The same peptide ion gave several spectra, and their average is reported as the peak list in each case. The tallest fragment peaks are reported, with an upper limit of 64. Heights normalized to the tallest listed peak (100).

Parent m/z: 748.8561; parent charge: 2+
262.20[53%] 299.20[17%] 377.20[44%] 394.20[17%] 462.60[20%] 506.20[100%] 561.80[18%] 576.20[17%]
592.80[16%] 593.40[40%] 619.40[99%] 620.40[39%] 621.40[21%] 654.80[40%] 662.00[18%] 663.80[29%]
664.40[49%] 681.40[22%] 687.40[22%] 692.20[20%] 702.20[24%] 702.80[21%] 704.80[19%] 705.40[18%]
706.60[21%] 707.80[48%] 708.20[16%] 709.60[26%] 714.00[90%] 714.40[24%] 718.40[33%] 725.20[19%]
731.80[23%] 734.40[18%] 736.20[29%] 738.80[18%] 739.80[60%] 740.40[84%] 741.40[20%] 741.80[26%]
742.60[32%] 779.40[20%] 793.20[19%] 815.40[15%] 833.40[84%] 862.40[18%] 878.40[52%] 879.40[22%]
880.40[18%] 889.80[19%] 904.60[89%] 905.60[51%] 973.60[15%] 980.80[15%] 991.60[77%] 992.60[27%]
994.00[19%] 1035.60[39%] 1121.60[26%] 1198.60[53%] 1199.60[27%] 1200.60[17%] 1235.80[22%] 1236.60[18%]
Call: VAQYMADVLEDSR (high)
Modified residues: none | Calculated monoisotopic mass: 1495.6977 Da | Backbone bonds with an ion: 10 of 12 | Organism: Danio rerio | Order taken from the database: V1-A2, S12-R13
Marked peaks: y4 506.20, y5 619.40, y8 904.60, y7 833.40, b9 991.60, prec-18^2 739.80, y10 1198.60, y2 262.20, b8 878.40, y8 M+1 905.60, b6 664.40, y3 377.20, b5 593.40, y9 1035.60, y5 M+1 620.40, y6 718.40, y11^2 663.80, y10 M+1 1199.60, b9 M+1 992.60, b8 M+1 879.40, b11 1235.80, b7 779.40, b5-17 576.20, b3 299.20, y7-18 815.40, b9-18 973.60

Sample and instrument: Sample: Danio rerio. Fragmentation | CID. The fragment scans are low resolution (about ±0.5 m/z).